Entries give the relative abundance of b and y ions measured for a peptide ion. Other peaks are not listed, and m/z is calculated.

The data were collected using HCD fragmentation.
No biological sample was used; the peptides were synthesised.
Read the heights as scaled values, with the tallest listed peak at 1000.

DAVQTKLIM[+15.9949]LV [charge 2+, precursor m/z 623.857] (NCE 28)
118.086/125 y1
187.071/751 b2
231.170/1000 y2
286.140/757 b3
378.206/454 y3
378.716/11 b7^2
414.198/177 b4
435.258/96 b8^2
481.291/106 y8^2
491.290/82 y4
508.776/877 b9^2
515.246/162 b5
530.825/161 y9^2
565.318/201 b10^2
604.374/81 y5
643.341/67 b6
732.469/188 y6
756.425/262 b7
833.516/525 y7
869.509/401 b8
961.575/568 y8
1016.544/650 b9
1060.643/72 y9
1129.629/81 b10

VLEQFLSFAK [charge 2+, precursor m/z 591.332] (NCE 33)
147.113/167 y1
213.160/699 b2
218.150/128 y2
342.202/88 b3
365.218/172 y3
452.250/523 y4
541.798/30 y9^2
565.334/344 y5
712.403/501 y6
840.461/422 y7
969.504/1000 y8
1082.588/191 y9

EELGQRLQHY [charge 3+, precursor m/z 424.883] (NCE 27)
182.081/104 y1
259.092/27 b2
319.140/104 y2
358.696/49 y5^2
413.725/8 b7^2
422.725/75 y6^2
447.199/9 y3
451.236/1000 y7^2
507.778/395 y8^2
546.283/13 b9^2
560.283/10 y4
572.299/38 y9^2
716.384/10 y5
901.464/15 y7

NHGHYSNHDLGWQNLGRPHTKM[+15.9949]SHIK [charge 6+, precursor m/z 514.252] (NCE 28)
147.113/317 y1
223.598/264 b4^2
252.109/227 b2
260.197/127 y2
309.131/62 b3
316.467/218 b8^3
354.809/1000 b9^3
392.504/331 b10^3
405.668/87 b7^2
411.511/194 b11^3
430.737/153 y7^2
436.572/88 y11^3
446.189/183 b4
473.538/246 b12^3
474.197/181 b8^2
474.266/129 y12^3
512.281/405 y13^3
531.710/843 b9^2
554.967/318 y14^3
616.763/489 b11^2
616.993/157 y15^3
631.323/206 y5
636.000/802 y16^3
654.354/361 y11^2
673.695/369 y17^3
709.803/174 b12^2
712.037/119 y18^3
759.418/114 y6
767.917/349 y13^2
831.946/90 y14^2